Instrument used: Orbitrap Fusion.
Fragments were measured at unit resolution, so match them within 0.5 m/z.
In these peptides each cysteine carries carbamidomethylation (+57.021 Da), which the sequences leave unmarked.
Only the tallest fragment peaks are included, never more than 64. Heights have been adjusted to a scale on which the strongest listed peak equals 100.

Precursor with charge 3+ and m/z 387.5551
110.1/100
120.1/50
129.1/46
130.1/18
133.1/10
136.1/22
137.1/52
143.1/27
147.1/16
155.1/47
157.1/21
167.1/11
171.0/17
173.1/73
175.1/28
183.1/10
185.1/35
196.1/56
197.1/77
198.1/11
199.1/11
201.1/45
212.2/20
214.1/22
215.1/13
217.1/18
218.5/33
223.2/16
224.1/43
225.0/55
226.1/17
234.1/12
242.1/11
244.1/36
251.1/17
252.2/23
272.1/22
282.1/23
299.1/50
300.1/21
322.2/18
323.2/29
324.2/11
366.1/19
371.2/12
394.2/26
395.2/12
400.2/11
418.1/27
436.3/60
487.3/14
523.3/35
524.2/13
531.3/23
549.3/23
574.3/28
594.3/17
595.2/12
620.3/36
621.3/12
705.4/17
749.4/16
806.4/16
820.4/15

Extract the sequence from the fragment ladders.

Precursor (3+) at m/z 387.5551: neutral mass 1159.643 Da.

y series | from C-terminus | start H2O + H+ (19.018):
y? 155.1: +136.1 = an unread stretch
y? 212.2: +57.1 = G
y? 299.1: +86.9 = S
y? 436.3: +137.2 = H
y? 549.3: +113.0 = L/I
y? 620.3: +71.0 = A
y? 749.4: +129.1 = E
y? 820.4: +71.0 = A
Gap from the last y ion to MH+: 340.3 = an unread stretch

The steps fix (340.3 Da)AEALHSG(136.1 Da), where a mass stands for residues that they leave open. Leu and Ile weigh the same, so both are written L.

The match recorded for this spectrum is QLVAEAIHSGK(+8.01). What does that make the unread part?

QLV weighs 340.211, for the gap of 340.3.
K(+8.01) weighs 136.109, for the gap of 136.1.
The peptide's calculated mass is 1159.644 Da.

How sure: almost certain
Peaks accounted for: H immonium = 110.1, y(4) = 436.3, y(1)-H2O = 137.1, y(3) = 299.1, y(1) = 155.1, b(2)-H2O = 224.1, y(6) = 620.3, b(3)-H2O = 323.2, b(4)-H2O = 394.2, y(5) = 549.3, y(3)-NH3 = 282.1, a(2) = 214.1, y(2) = 212.2, b(6)-H2O = 594.3, y(7) = 749.4, y(8) = 820.4, y(6) M+1 = 621.3, b(2) = 242.1